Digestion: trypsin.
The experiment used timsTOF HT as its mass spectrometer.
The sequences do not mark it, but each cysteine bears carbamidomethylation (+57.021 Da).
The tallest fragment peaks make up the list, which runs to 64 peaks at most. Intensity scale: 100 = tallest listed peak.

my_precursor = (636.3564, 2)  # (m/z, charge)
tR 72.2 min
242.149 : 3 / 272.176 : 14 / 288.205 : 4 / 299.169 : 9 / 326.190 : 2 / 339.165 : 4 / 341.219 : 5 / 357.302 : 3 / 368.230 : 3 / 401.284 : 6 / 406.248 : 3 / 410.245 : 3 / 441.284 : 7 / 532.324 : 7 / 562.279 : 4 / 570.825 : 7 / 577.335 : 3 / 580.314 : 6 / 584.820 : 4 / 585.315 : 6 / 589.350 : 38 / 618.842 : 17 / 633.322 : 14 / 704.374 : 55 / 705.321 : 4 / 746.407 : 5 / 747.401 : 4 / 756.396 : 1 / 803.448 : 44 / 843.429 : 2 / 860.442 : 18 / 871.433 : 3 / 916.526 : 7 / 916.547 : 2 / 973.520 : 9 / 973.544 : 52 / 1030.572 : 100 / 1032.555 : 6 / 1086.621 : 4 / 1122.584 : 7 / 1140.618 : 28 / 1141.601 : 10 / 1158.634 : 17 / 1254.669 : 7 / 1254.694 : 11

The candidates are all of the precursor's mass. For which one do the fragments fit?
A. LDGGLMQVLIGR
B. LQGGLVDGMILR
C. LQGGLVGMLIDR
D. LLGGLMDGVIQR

Result: B, LQGGLVDGMILR. Count of matched b and y ions: 1 for A, 13 for B, 9 for C and 2 for D.

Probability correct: 0.90
Labelled peaks: 288.205 y(2), 401.284 y(3), 532.324 y(4), 589.350 y(5), 704.374 y(6), 803.448 y(7), 916.526 y(8), 973.544 y(9), 1030.572 y(10), 1158.634 y(11), 242.149 b(2), 299.169 b(3), 871.433 b(9), 1140.618 y(11)-H2O, 1141.601 y(11)-NH3, 570.825 y(11)-H2O^2, 339.165 b(4)-NH3